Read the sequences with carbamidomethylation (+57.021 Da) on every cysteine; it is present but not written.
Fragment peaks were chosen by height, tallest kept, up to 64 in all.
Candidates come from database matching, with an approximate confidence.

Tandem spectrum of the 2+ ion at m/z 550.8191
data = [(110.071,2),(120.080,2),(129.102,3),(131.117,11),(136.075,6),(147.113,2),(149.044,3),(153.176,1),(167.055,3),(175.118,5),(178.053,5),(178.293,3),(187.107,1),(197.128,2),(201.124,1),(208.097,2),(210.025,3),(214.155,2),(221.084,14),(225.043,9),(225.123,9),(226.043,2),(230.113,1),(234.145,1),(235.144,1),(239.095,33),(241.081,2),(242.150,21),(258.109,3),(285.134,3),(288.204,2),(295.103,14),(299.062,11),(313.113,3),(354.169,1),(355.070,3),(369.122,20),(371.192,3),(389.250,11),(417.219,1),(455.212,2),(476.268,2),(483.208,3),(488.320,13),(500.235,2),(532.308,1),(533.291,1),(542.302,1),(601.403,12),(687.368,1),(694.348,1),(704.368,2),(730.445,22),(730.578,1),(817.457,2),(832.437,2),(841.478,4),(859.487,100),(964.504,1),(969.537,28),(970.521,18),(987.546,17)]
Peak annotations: {"147.113": "y1 +K", "601.403": "y5", "730.445": "y6 +E", "859.487": "y7 +E", "987.546": "y8 +Q", "242.150": "b2 +IQ", "371.192": "b3 +E", "500.235": "b4 +E", "129.102": "y1-H2O", "841.478": "y7-H2O", "969.537": "y8-H2O", "970.521": "y8-NH3", "225.123": "b2-NH3", "354.169": "b3-NH3", "483.208": "b4-NH3", "214.155": "a2", "542.302": "prec-NH3^2+", "230.113": "int. QE-CO", "258.109": "int. QE"}
Matches:
1) IQEENVKLK - 0.99
Modified residues: none | Mass error: -0.1 ppm | Intensity explained: 55% | Bonds covered: 5 of 8 | Order taken from the database: N5-L8

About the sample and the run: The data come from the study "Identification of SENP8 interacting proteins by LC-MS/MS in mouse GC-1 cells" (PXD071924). Sample species: Mus musculus. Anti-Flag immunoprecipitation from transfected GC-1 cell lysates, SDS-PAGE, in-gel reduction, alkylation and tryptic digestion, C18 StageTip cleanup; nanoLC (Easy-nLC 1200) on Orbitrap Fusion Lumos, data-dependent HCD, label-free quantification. Recorded for this sample: strain: GC-1 spermatogonial cell line; material: cell lysate; extract: anti-Flag immunoprecipitation, in-gel digest. enzyme=trypsin. Source instrument: Orbitrap Fusion Lumos. These are deconvoluted peaks, so an ion of higher charge, the precursor included, can appear at its 1+ m/z.